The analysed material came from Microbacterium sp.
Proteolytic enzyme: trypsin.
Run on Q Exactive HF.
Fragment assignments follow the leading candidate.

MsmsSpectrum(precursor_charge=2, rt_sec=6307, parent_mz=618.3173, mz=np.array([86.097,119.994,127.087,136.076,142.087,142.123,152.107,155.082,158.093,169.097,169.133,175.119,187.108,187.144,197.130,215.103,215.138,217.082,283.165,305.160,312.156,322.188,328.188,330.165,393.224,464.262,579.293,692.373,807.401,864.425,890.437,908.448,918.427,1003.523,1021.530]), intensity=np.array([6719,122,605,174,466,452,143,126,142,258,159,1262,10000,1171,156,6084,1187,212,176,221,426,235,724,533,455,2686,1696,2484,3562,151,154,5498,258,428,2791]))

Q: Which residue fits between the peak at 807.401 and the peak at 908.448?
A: The two peaks differ by 101.047; this matches threonine (T), residue mass 101.048.

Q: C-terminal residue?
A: Arginine, written R.

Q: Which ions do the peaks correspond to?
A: 175.119 y1 +R; 322.188 y2 +F; 393.224 y3 +A; 464.262 y4 +A; 579.293 y5 +D; 692.373 y6 +L; 807.401 y7 +D; 908.448 y8 +T; 1021.530 y9 +L; 215.103 b2 +DV; 328.188 b3 +L; 158.093 y1-17; 305.160 y2-17; 890.437 y8-18; 1003.523 y9-18; 187.108 a2; 187.144 internal LT-28; 197.130 internal LT-18; 215.138 internal LT; 217.082 internal TD; 312.156 internal LTD-18; 330.165 internal LTD; 86.097 imm L/I

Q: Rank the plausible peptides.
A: DVLTDLDAAFR
Estimated probability: 0.99
Alternatives: none found

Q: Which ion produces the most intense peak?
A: The ion at m/z 187.108 is a2, corresponding to the first 2 residues (DV), charge 1+, minus CO.